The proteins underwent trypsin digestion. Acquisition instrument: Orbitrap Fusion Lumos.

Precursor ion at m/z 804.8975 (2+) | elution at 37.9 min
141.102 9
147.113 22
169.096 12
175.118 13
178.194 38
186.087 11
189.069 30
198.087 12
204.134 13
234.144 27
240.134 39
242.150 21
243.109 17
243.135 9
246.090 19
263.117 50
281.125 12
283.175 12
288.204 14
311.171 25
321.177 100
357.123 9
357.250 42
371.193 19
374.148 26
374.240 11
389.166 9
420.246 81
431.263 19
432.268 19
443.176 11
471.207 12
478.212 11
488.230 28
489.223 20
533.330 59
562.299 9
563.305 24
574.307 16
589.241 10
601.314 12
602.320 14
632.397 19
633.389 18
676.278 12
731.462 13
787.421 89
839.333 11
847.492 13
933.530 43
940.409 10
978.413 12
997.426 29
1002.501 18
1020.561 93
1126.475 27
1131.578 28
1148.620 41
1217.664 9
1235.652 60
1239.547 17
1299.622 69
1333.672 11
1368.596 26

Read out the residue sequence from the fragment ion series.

At charge 2+, a precursor m/z of 804.8975 gives a neutral mass of 1607.780 Da.

y ions in order from the C-terminus, measured from water plus a proton (19.018):
y1 147.113: +128.095 = K
y2 234.144: +87.031 = S
y3 321.177: +87.033 = S
y4 420.246: +99.069 = V
y5 533.330: +113.084 = L/I
y6 632.397: +99.067 = V
y7 731.462: +99.065 = V
y9 933.530: +202.068 = a gap, perhaps A + M, or D + S
y10 1020.561: +87.031 = S
y11 1148.620: +128.059 = Q
y12 1235.652: +87.032 = S
Last y ion to MH+: 373.14 = a gap, not read here

The b ions, taken from the N-terminus, build up from a proton (1.007):
b2 189.069: +188.062 = a gap, perhaps G + M, or S + T
b3 246.090: +57.021 = G
b4 374.148: +128.058 = Q
b6 589.241: +215.093 = a gap, perhaps N + T, or Q + S
b7 676.278: +87.037 = S

Combined: [188.062]GQSQS[202.068]VVLVSSK. These steps give only the mass of each gap. Any L could be I.

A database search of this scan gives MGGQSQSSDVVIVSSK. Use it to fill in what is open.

The gap of 188.062 is MG, calculated 188.062.
The gap of 202.068 is SD, calculated 202.059.
Whole peptide: calculated 1607.782 Da, measured 1607.780.

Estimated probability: 99%
Marked peaks:
mz,ion
321.177,y3
1020.561,y10
420.246,y4
1235.652,y12
533.330,y5
933.530,y9
1148.620,y11
189.069,b2
1131.578,y11-NH3
234.144,y2
374.148,b4
147.113,y1
632.397,y6
246.090,b3
243.109,GGQ internal
731.462,y7
676.278,b7
186.087,GQ internal
443.176,b5-H2O
589.241,b6
357.123,b4-NH3
389.166,SSDV internal